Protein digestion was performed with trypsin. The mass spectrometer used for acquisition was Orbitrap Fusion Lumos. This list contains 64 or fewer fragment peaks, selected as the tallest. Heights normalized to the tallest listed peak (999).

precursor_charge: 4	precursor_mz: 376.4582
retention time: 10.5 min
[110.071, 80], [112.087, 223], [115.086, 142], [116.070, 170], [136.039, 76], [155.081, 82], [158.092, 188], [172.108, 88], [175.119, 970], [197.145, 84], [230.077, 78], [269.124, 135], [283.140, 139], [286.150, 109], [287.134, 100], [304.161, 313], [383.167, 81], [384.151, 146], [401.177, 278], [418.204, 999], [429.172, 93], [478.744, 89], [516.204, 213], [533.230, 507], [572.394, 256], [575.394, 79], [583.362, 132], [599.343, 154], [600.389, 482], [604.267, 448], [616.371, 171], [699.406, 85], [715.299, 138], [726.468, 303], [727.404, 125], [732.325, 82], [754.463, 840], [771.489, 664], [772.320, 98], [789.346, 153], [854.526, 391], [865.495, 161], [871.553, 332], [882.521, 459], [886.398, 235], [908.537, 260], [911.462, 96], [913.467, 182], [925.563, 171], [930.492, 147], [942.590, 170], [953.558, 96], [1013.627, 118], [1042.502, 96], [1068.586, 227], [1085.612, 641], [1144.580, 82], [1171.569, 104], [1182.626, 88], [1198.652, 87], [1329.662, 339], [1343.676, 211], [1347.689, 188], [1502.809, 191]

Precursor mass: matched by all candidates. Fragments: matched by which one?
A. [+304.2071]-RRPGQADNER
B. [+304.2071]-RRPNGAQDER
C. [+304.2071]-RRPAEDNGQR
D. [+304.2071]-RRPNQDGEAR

A - [+304.2071]-RRPGQADNER. Matches (b and y ions) = 11 for A, 5 for B, 4 for C and 4 for D.

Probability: 99%
Identified fragments:
112.087 → immonium R-NH3
155.081 → int. PG
158.092 → y1-NH3
175.119 → y1
230.077 → int. DN
283.140 → int. PGQ
286.150 → y2-H2O
287.134 → y2-NH3
304.161 → y2
401.177 → y3-NH3
418.204 → y3
429.172 → int. QADN
516.204 → y4-NH3
533.230 → y4
600.389 → b2-NH3
604.267 → y5
715.299 → y6-NH3
732.325 → y6
754.463 → b4-NH3
771.489 → b4
772.320 → y7-NH3
789.346 → y7
882.521 → b5-NH3
886.398 → y8
953.558 → b6-NH3
1042.502 → y9
1068.586 → b7-NH3
1085.612 → b7
1182.626 → b8-NH3
1502.809 → precursor